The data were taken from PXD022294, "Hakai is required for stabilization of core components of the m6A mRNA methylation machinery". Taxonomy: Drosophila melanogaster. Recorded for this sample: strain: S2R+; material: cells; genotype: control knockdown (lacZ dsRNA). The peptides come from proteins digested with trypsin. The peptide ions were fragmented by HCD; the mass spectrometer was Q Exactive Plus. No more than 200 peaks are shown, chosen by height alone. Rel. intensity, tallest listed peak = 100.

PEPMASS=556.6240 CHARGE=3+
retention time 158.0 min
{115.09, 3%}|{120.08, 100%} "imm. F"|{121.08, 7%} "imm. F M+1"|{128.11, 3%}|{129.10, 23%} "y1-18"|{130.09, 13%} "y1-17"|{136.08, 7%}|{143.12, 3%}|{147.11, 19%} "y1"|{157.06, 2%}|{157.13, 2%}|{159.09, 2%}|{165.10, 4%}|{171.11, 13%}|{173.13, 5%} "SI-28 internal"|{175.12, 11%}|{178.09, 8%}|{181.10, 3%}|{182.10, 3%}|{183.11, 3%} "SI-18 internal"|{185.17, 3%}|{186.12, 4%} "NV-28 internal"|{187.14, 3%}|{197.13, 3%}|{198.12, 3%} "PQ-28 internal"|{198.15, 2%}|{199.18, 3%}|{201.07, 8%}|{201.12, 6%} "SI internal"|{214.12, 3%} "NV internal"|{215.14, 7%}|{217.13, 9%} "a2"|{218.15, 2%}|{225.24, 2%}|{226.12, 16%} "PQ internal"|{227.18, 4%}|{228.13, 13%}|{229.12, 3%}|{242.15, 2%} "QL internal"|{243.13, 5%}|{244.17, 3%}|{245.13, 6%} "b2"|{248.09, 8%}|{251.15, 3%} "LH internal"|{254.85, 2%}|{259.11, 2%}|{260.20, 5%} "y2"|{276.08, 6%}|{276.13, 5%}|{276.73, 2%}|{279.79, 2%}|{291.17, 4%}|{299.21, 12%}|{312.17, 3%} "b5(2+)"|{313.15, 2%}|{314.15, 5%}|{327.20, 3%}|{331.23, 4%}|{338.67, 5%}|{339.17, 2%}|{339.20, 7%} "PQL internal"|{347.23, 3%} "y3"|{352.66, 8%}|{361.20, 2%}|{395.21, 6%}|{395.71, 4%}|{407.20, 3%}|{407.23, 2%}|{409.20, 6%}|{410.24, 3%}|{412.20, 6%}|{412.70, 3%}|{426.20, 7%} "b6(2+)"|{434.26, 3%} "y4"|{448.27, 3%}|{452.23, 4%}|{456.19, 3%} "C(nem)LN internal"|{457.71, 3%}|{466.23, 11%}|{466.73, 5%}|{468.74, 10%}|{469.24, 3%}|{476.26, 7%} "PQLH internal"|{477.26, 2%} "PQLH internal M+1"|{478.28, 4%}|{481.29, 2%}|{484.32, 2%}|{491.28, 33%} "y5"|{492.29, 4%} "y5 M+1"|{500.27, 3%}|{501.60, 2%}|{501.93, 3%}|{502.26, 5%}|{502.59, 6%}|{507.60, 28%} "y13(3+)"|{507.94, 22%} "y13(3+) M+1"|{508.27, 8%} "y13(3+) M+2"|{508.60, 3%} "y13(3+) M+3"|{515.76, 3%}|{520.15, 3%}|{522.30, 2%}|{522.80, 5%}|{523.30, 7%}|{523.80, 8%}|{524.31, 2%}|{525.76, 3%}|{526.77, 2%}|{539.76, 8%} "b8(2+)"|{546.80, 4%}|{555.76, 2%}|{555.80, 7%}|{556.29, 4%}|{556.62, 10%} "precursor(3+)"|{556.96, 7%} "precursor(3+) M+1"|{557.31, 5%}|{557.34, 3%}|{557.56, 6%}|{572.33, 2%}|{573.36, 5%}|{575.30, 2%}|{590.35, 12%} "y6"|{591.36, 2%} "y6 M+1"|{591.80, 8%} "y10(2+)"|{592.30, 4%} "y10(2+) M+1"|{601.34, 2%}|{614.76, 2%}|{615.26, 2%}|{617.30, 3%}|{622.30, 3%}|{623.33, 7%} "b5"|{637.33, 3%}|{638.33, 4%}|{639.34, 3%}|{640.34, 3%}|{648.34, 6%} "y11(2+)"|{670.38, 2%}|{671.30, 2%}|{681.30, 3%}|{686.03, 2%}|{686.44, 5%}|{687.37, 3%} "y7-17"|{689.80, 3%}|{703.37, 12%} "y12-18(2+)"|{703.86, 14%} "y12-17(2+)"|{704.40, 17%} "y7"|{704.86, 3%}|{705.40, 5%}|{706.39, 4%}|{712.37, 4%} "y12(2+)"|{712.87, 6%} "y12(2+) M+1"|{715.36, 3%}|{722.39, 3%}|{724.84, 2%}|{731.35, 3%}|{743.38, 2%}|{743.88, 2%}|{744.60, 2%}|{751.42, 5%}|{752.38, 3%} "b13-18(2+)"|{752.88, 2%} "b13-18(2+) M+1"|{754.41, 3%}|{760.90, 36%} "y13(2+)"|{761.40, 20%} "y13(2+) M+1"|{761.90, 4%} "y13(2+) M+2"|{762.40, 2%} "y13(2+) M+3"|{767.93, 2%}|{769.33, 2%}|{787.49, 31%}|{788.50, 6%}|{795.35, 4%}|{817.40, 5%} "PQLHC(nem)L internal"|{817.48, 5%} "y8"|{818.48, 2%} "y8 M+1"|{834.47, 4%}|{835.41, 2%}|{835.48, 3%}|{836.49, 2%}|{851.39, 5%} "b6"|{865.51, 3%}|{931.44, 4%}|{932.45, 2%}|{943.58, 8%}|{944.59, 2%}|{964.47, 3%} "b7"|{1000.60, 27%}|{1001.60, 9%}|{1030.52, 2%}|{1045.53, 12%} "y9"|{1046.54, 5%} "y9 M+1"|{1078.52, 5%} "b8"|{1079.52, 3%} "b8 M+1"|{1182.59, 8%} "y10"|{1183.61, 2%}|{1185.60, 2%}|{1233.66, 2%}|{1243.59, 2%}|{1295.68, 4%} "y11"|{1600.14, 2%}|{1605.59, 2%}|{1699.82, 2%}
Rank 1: FPQLHC(nem)LNVGSSIK
Posterior probability: 99%
Mods: N-ethylmaleimide on C6; Formula: C75H118N20O21S; Precursor error: +0.0 ppm; Intensity explained: 51%; Bond coverage: 13 of 13; Observed mass: 1666.850 Da; Order not fixed by the main ion series: none
Further peaks fit a co-eluting peptide: IGGVTLEILAK (2+), giving b2 171.11, y2 218.15, b3 228.13, b4 327.20, y3 331.23, y5 573.36, b7 670.38, y6 686.44, y7 787.49, y9 943.58, y10 1000.60